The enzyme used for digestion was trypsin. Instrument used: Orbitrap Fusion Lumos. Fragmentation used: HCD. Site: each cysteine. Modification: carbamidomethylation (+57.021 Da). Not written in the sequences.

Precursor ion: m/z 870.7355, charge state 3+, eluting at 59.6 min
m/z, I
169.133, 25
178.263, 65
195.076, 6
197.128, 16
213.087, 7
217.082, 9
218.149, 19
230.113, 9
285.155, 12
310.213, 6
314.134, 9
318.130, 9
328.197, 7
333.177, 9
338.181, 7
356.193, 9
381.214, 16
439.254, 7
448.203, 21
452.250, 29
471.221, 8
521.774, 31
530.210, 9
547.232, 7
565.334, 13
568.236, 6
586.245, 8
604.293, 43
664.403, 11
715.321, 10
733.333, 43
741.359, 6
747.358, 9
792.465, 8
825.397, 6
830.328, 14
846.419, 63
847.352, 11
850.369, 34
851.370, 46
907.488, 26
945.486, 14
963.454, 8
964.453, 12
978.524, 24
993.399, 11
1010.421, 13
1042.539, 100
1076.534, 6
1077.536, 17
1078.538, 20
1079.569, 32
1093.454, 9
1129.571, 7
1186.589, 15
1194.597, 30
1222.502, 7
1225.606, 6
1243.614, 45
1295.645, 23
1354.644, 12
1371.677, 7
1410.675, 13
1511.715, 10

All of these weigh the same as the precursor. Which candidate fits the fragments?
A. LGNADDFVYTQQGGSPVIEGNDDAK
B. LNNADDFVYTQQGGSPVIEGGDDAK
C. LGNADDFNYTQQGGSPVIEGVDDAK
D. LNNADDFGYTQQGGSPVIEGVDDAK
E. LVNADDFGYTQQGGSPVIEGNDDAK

Candidate C. b and y ions matched: 7 for A, 3 for B, 19 for C, 15 for D and 3 for E.

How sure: 99%
Identified fragments:
* 169.133 = internal PV-CO
* 197.128 = internal PV
* 218.149 = y2
* 230.113 = internal TQ
* 285.155 = b3
* 310.213 = internal PVI
* 328.197 = a4
* 333.177 = y3
* 338.181 = b4-H2O
* 356.193 = b4
* 439.254 = internal PVIE
* 448.203 = y4
* 471.221 = b5
* 521.774 = y10²⁺
* 568.236 = b6-H2O
* 586.245 = b6
* 604.293 = y6
* 715.321 = y7-H2O
* 733.333 = y7
* 741.359 = y15-H2O²⁺
* 830.328 = b8-NH3
* 846.419 = y8
* 847.352 = b8
* 945.486 = y9
* 993.399 = b9-NH3
* 1010.421 = b9
* 1042.539 = y10
* 1093.454 = b10-H2O
* 1129.571 = y11
* 1186.589 = y12
* 1222.502 = b11-NH3
* 1225.606 = y13-H2O
* 1243.614 = y13
* 1354.644 = y14-NH3
* 1371.677 = y14
Probable second peptide in the scan: ETTDTDTADQVIASFK (2+), giving y3 381.214, y4 452.250, y5 565.334, y6 664.403, y7 792.465, y8 907.488, y9 978.524, y10 1079.569, y11 1194.597, y12 1295.645, y13 1410.675, y14 1511.715